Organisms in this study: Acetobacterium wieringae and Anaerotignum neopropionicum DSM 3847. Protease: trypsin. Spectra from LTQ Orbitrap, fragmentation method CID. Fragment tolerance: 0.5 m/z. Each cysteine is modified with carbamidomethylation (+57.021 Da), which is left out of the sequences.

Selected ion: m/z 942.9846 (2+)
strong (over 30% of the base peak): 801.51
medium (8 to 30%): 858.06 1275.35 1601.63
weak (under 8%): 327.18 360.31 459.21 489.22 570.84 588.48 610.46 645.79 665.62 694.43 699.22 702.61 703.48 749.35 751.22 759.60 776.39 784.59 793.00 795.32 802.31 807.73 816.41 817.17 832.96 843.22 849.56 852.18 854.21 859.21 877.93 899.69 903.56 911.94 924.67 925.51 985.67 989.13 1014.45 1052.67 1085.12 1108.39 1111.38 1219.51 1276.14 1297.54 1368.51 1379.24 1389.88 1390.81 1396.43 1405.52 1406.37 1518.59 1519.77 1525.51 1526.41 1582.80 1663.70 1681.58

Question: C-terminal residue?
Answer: It is lysine (K).

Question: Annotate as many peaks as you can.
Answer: 489.22 = y5, 588.48 = y6 +V, 816.41 = y8 +ID, 903.56 = y9 +S, 1275.35 = y12 +PFQ, 1601.63 = y15 +PND, 801.51 = y15²⁺, 858.06 = y16²⁺ +L, 610.46 = b6, 1297.54 = b12, 1525.51 = b14 +VE, 1681.58 = b16 +GV, 1014.45 = y10-NH3, 1663.70 = b16-H2O, 1526.41 = b14+i

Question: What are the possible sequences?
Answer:
  GILPNDPFQSIDVEGVGK | 0.99

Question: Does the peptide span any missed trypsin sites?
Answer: None were missed.

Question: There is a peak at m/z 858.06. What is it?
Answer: Identity of m/z 858.06: y16²⁺ - the last 16 residues (LPNDPFQSIDVEGVGK), charge 2+.

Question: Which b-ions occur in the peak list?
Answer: b6, b12, b14 and b16.